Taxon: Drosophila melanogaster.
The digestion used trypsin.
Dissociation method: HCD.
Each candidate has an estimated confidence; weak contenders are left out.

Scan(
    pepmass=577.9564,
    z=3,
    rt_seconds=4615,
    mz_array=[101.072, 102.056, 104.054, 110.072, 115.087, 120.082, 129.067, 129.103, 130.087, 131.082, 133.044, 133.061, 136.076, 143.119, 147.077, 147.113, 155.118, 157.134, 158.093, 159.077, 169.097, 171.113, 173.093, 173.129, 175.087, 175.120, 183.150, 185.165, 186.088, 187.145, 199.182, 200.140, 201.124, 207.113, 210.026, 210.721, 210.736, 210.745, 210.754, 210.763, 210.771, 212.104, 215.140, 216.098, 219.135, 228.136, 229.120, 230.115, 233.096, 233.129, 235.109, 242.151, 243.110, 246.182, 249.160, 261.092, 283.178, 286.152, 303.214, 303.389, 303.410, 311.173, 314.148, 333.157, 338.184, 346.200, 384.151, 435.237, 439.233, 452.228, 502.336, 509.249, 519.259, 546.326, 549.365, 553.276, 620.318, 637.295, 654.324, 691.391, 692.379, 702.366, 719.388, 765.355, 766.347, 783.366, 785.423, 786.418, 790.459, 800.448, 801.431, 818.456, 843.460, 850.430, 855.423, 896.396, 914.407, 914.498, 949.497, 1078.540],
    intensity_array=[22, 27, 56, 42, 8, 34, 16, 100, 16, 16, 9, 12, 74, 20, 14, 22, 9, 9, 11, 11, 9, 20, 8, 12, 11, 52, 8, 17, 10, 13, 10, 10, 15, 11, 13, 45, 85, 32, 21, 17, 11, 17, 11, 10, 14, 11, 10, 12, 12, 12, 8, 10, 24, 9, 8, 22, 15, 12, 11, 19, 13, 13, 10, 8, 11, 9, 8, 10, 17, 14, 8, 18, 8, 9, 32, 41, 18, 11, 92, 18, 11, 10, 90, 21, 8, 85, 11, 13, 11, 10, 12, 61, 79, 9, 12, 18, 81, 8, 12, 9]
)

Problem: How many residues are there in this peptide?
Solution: 15 residues in total.

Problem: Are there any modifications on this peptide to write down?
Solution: None to report.

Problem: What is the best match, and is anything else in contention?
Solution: VNTHGPLVMETNTYR, 99%

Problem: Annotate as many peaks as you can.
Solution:
- 102.056: E immonium
- 104.054: M immonium
- 110.072: H immonium
- 136.076: Y immonium
- 158.093: y1-17
- 175.120: y1
- 338.184: y2
- 439.233: y3
- 452.228: b4
- 509.249: b5
- 553.276: y4
- 637.295: y5-17
- 654.324: y5
- 691.391: a7
- 702.366: b7-17
- 719.388: b7
- 765.355: y6-18
- 766.347: y6-17
- 783.366: y6
- 790.459: a8
- 800.448: b8-18
- 801.431: b8-17
- 818.456: b8
- 896.396: y7-18
- 914.407: y7
- 949.497: b9
- 1078.540: b10

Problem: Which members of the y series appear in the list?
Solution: y1, y2, y3, y4, y5, y6 and y7.